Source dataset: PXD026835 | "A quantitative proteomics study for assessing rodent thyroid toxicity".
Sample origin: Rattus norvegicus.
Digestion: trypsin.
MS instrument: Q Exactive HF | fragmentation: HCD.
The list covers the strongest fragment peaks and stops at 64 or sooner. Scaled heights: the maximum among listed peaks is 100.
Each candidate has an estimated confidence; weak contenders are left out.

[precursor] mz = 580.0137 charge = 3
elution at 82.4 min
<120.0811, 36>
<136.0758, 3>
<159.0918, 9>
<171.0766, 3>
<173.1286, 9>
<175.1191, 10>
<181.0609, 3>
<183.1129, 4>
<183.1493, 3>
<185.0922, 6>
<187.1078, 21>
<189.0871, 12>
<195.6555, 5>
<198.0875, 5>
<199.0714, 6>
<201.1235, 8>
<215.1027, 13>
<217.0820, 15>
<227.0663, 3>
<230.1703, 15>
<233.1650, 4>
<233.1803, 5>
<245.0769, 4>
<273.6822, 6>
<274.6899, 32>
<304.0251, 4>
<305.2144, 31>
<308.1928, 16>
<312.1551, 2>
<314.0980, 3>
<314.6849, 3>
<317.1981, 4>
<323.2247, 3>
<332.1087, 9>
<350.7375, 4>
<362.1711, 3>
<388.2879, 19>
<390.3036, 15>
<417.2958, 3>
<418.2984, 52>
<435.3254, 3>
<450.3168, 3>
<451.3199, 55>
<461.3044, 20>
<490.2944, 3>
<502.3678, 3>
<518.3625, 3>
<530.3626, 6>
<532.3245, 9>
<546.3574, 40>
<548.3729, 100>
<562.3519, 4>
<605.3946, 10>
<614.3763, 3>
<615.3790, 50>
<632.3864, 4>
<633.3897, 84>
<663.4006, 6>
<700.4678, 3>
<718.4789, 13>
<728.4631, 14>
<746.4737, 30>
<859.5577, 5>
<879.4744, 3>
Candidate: (tmtpro)-IQSILSEDPK(tmtpro)
Match probability: 0.99
Other contenders: none
Calculated monoisotopic mass: 1737.0169 Da
Cleavages seen: 8 of 9
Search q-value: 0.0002
Protein's organism: Rattus norvegicus
Ions assigned:
173.13 internal SI-CO
183.11 internal SI-H2O
189.09 internal SE-CO
199.07 internal SE-H2O
201.12 internal SI
217.08 internal SE
227.07 internal ED-H2O
245.08 internal ED
274.69 y2++
305.21 whole tag
314.10 internal SED-H2O
332.11 internal SED
390.30 a1
418.30 b1
451.32 y1
518.36 a2
530.36 y2-H2O
546.36 b2
548.37 y2
605.39 a3
615.38 b3-H2O
633.39 b3
663.40 y3
718.48 a4
728.46 b4-H2O
746.47 b4
859.56 b5
879.47 y5